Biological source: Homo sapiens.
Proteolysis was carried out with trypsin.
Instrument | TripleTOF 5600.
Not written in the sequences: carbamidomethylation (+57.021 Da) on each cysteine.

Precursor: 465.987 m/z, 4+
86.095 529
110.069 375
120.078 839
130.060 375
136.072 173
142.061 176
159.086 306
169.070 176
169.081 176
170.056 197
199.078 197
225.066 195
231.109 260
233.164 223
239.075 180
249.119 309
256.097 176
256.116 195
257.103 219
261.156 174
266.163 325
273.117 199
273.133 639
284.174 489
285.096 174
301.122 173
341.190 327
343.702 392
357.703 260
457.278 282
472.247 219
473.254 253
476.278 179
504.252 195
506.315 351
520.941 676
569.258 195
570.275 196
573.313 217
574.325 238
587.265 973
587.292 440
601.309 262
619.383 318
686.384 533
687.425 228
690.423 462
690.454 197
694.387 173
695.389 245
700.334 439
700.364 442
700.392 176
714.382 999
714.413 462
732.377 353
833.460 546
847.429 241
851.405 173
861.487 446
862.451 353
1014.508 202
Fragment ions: 284.174 = y(2) +HK; 472.247 = y(4) +ST; 587.265 = y(5) +D; 700.364 = y(6) +L; 847.429 = y(7) +F; 732.377 = y(12)^2+; 520.941 = y(13)^3+ +P; 1014.508 = b(8); 569.258 = y(5)-H2O; 273.133 = a(2); 341.190 = internal PSR; 504.252 = internal SRPY; 601.309 = internal PSRPY; 86.095 = immonium L/I; 110.069 = immonium H; 120.078 = immonium F; 136.072 = immonium Y
Interpretation: NWPSRPYLFLDSTHK
Estimated confidence: 0.90
Also possible: nothing close
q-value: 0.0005
Organism: Homo sapiens
Neutral mass: 1859.919 Da
Residues the ladder does not order: N1-W2, S4-L8, S12-T13, H14-K15